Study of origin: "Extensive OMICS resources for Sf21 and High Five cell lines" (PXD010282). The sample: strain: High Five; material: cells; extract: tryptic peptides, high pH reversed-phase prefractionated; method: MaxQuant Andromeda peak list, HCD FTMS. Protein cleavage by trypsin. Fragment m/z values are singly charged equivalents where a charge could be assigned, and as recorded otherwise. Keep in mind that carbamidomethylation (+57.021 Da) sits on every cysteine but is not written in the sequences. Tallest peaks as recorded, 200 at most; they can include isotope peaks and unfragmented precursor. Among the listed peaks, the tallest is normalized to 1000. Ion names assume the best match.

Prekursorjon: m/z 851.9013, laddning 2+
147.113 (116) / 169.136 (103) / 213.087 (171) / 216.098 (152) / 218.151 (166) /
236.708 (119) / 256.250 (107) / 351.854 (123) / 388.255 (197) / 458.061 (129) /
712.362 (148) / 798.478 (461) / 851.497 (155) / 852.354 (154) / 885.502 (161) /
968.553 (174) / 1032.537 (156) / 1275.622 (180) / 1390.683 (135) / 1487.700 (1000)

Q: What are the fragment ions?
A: 147.113 y1, 218.151 y2, 388.255 y4, 798.478 y8, 885.502 y9, 1032.537 y10, 1275.622 y13, 1487.700 y15, 216.098 b2, 213.087 PD internal

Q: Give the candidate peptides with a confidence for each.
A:
  TNPDGGEM[+15.9949]SPLAEGLAK, almost certain